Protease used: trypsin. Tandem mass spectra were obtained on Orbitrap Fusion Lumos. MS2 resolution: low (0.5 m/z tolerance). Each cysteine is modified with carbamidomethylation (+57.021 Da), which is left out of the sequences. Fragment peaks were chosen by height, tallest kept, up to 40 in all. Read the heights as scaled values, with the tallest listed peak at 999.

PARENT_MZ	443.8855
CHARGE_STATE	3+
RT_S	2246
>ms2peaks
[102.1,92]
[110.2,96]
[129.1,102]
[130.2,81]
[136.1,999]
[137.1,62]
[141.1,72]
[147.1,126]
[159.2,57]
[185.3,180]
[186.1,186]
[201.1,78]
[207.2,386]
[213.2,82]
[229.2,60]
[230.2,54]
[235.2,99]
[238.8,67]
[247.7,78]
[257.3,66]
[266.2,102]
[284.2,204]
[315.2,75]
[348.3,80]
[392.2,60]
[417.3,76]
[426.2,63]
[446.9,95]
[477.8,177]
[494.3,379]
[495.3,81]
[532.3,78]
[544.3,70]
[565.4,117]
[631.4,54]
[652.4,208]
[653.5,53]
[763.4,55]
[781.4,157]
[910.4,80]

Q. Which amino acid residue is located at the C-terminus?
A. Lysine (K).

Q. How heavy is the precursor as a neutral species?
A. Subtract 1.00728 from the m/z and multiply the result by 3: 1328.635 Da.

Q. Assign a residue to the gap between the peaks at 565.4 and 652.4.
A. A residue mass of 87.0, that of serine (S), matches the observed gap of 87.0.

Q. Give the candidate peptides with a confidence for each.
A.
* YAGGAEESAPLHK (99%)

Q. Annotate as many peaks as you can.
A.
| m/z | ion |
|---|---|
| 110.2 | imm(H) |
| 129.1 | y1-H2O |
| 136.1 | imm(Y) |
| 147.1 | y1 |
| 207.2 | a2 |
| 235.2 | b2 |
| 247.7 | y4 2+ |
| 266.2 | y2-H2O or b6-H2O 2+ |
| 284.2 | y2 |
| 392.2 | a5 |
| 446.9 | y8-H2O 2+ |
| 494.3 | y4 |
| 495.3 | y4 isotope |
| 565.4 | y5 |
| 652.4 | y6 |
| 653.5 | y6 isotope |
| 763.4 | y7-H2O |
| 781.4 | y7 |
| 910.4 | y8 |

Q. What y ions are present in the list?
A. y1, y2, y4, y5, y6, y7 and y8.

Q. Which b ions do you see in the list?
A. b2.

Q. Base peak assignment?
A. For m/z 136.1, the assignment is imm(Y): the immonium ion of tyrosine.

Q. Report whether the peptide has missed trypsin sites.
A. None were missed.